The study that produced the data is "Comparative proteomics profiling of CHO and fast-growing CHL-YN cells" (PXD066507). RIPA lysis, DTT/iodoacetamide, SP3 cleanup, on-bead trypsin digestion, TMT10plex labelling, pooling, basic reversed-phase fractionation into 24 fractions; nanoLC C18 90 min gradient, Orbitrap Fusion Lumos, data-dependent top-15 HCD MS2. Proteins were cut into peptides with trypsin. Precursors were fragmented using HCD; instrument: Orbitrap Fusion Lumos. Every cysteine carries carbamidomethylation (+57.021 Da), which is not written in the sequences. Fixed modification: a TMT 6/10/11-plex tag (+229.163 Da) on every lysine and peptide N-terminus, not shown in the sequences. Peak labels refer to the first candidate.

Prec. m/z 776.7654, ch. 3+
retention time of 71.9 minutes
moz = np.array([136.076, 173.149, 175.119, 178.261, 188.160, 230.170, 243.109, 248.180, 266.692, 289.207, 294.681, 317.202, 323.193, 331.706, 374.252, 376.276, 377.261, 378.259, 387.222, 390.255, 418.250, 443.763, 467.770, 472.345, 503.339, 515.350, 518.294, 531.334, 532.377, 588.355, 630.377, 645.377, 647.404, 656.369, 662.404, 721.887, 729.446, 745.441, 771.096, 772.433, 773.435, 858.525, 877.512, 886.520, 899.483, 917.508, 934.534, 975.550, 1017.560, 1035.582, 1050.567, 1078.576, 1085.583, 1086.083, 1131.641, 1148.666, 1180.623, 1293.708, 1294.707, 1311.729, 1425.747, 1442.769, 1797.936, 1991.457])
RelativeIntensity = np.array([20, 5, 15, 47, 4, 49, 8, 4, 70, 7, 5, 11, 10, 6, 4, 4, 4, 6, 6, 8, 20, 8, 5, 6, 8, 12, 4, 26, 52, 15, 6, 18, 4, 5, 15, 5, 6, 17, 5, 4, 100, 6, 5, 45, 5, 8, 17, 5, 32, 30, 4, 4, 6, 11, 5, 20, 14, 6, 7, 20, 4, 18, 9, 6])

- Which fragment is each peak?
  136.076 (Imm-Y), 175.119 (y1+), 230.170 (intact tag), 243.109 (internal GGQ), 266.692 (y2++), 289.207 (a1+), 317.202 (b1+), 390.255 (a2+), 418.250 (b2+), 467.770 (y6++), 503.339 (a3+), 515.350 (y2-NH3+), 518.294 (y7++), 531.334 (b3+), 532.377 (y2+), 588.355 (b4+), 630.377 (y3-NH3+), 645.377 (b5+), 647.404 (y3+), 656.369 (y9++), 721.887 (y10++), 729.446 (y4-NH3+), 745.441 (a6+), 771.096 (precursor-NH3+++), 773.435 (b6+), 858.525 (a7+), 877.512 (y5+), 886.520 (b7+), 899.483 (y14++), 917.508 (y6-NH3+), 934.534 (y6+), 1017.560 (b8+), 1035.582 (y7+), 1131.641 (y8-NH3+), 1148.666 (y8+), 1180.623 (b9+), 1293.708 (b10+), 1294.707 (y9-NH3+), 1311.729 (y9+), 1425.747 (y10-NH3+), 1442.769 (y10+)

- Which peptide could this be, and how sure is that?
  - STIGGQIMYLTGMVDKR 0.99